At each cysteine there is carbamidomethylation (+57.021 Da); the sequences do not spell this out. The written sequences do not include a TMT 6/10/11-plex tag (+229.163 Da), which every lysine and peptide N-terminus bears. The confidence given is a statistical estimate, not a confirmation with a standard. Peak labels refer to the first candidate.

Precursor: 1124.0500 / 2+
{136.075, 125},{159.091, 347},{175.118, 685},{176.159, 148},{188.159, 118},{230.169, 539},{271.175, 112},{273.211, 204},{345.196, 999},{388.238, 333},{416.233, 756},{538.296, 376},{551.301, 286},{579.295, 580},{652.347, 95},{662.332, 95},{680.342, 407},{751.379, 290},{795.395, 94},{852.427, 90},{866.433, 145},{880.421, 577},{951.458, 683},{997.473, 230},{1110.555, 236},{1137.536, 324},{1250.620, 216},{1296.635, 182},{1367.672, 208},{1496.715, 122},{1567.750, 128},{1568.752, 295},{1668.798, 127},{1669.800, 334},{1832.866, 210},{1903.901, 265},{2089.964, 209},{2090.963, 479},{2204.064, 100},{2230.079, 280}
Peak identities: y1 +R (175.12), y4 +SYL (538.30), y6 +QE (795.40), y7 +A (866.43), y8 +M (997.47), y9 +I (1110.56), y10 +W (1296.64), y11 +A (1367.67), y12 +E (1496.72), y13 +A (1567.75), y14 +T (1668.80), b1 +D (345.20), b2 +A (416.23), b3 +Y (579.30), b4 +T (680.34), b5 +A (751.38), b6 +E (880.42), b7 +A (951.46), b8 +W (1137.54), b9 +I (1250.62), y2-NH3 (271.18), b4-H2O (662.33), a2 (388.24), a3 (551.30), a4 (652.35), a6 (852.43), immonium Y (136.08), immonium W (159.09), cleaved tag (230.17)
Interpretation: DAYTAEAWIMAQESYLR
Assignment confidence: 99%
Chemical formula: C98[13C]4H152N23[15N]O31S
Share of listed intensity explained: 78%
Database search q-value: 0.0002
Protein match: Spectrin beta chain (NEMVEDRAFT_v1g165235, A7S1C0)
Residues: 2005-2021
Protein's organism: Nematostella vectensis
Measured neutral mass: 2246.085 Da
Residues whose order the peaks leave open: Q12-E13, S14-L16

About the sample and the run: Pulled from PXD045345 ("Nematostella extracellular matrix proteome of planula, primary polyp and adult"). Taxon: Nematostella vectensis. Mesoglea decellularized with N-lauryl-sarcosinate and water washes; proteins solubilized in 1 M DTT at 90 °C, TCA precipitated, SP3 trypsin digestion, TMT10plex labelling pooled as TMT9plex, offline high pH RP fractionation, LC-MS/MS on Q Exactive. Sample details: material: decellularized mesoglea (extracellular matrix). Proteins were proteolysed with trypsin. The mass spectrometer was Q Exactive.